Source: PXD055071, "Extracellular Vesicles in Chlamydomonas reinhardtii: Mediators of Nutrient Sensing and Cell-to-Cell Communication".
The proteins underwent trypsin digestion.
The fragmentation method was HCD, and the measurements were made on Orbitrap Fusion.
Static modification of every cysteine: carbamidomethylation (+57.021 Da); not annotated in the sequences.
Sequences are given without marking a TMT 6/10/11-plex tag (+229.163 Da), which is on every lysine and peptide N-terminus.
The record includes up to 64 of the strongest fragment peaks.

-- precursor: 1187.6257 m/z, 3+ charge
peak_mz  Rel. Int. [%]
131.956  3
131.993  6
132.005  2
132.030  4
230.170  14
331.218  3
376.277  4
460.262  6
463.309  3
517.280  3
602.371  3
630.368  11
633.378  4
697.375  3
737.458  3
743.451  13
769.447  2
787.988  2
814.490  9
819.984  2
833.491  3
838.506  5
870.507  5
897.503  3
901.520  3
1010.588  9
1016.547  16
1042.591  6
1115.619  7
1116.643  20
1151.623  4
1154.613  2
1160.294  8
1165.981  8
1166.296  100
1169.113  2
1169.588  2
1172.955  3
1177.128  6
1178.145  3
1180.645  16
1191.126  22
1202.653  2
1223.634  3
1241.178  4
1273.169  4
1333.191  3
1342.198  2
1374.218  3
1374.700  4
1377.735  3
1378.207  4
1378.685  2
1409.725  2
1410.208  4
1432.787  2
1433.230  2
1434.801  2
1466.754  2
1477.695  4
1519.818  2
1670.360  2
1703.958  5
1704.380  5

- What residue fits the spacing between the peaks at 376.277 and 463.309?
  The gap amounts to 87.032; the matching residue is serine (S) at residue mass 87.032.

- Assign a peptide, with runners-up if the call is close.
  TEGLLASDVSCDTGSVTTKPSVTVSM[Oxidation]SK
Reliability: 99%
Other contenders: -

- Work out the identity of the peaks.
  {"y1": 376.28, "y2": 463.31, "y4": 697.38, "y6": 897.50, "y9": 1180.65, "y10^2": 769.45, "y11^2": 819.98, "y12^2": 870.51, "y16^2": 1042.59, "y19^2": 1223.63, "y20^2": 1273.17, "y22^2": 1374.22, "y23^2": 1409.73, "b1": 331.22, "b2": 460.26, "b3": 517.28, "b4": 630.37, "b5": 743.45, "b6": 814.49, "b7": 901.52, "b8": 1016.55, "b9": 1115.62, "b10": 1202.65, "b12": 1477.70, "b19^2": 1191.13, "y4-CH4SO": 633.38, "y6-CH4SO": 833.49, "y9-CH4SO": 1116.64, "y10-CH4SO^2": 737.46, "y11-CH4SO^2": 787.99, "y12-CH4SO^2": 838.51, "y16-CH4SO^2": 1010.59, "y20-CH4SO^2": 1241.18, "y22-CH4SO^2": 1342.20, "b23-NH3^2": 1374.70, "a4": 602.37, "prec-CH4SO^3": 1166.30, "tag ion": 230.17}

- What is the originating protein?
  Uncharacterized protein (CHLRE_07g321400v5, A0A2K3DJ22), residues 1718 to 1745.

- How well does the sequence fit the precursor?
  Theoretical m/z 1187.6263; mass error -0.5 ppm.

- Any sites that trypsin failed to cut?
  Zero missed sites.